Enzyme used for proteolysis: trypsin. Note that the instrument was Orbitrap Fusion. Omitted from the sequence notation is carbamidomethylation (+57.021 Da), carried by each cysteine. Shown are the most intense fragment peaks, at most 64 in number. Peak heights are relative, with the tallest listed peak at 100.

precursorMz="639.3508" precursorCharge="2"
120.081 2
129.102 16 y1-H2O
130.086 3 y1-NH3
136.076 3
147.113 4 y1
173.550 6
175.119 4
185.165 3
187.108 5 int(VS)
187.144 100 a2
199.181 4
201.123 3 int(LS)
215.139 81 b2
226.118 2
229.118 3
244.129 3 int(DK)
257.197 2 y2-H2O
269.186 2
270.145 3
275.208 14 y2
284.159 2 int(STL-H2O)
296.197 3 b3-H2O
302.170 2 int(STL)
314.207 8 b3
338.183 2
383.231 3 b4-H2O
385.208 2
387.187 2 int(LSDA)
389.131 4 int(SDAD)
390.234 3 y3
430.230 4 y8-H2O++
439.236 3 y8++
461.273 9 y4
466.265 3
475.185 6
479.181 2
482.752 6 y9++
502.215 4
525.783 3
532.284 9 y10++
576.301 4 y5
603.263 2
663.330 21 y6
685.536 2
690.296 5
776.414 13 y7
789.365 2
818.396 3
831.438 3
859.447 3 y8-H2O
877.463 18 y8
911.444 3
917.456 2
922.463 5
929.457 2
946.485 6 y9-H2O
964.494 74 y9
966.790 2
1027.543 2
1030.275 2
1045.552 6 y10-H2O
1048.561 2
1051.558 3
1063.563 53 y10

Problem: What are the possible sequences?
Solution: TLVSTLSDADKK
Confidence: confident

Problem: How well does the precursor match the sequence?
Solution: Using the theoretical m/z of 639.3510, one obtains an error of -0.3 ppm.

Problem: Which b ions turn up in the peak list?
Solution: b2 and b3.

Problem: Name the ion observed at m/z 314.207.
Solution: Peak m/z 314.207 -> b3: the first 3 residues (TLV), charge 1+.

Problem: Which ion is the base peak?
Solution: At m/z 187.144 the ion is a2, which denotes the first 2 residues (TL), charge 1+, minus CO.